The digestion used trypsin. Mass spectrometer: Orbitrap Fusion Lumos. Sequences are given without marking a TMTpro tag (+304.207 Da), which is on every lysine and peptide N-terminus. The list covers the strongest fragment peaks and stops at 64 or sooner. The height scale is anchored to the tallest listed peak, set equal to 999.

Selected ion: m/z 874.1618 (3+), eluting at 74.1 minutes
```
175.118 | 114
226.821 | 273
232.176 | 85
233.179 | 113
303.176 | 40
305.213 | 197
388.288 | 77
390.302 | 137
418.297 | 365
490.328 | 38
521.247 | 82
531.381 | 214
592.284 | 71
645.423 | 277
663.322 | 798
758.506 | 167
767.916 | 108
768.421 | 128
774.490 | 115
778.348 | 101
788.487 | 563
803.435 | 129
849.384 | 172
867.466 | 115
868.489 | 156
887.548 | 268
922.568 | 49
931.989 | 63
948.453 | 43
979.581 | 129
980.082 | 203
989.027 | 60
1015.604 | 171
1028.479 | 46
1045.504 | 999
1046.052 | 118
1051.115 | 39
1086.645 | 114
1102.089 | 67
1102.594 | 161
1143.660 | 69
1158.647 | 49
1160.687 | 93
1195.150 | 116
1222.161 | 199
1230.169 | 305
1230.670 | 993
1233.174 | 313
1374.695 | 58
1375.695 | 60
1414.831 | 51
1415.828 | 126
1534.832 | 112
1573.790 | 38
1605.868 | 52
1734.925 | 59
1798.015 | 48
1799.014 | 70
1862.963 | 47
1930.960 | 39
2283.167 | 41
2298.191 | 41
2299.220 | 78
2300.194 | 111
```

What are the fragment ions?
175.118  y1
303.176  y2
521.247  y4
592.284  y5
663.322  y6
778.348  y7
849.384  y8
948.453  y9
1045.504  y10
1534.832  y12
767.916  y12²⁺
1605.868  y13
803.435  y13²⁺
867.466  y14²⁺
1862.963  y15
931.989  y15²⁺
1102.089  y18²⁺
418.297  b1
531.381  b2
645.423  b3
758.506  b4
887.548  b5
1015.604  b6
1086.645  b7
1143.660  b8
788.487  b9²⁺
979.581  b13²⁺
1028.479  y10-NH3
390.302  a1
868.489  precursor-NH3³⁺
490.328  int(GK)
305.213  whole tag
768.421  y12²⁺ 13C
980.082  b13²⁺ 13C
1102.594  y18²⁺ 13C

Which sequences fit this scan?
LLNLEQAGKPVADAASMQR - 99%

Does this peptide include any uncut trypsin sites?
Missed sites: 0.

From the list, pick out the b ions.
b1, b2, b3, b4, b5, b6, b7, b8, b9 and b13.

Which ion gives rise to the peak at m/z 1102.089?
Identity of m/z 1102.089: y18²⁺ - the last 18 residues (LNLEQAGKPVADAASMQR), charge 2+.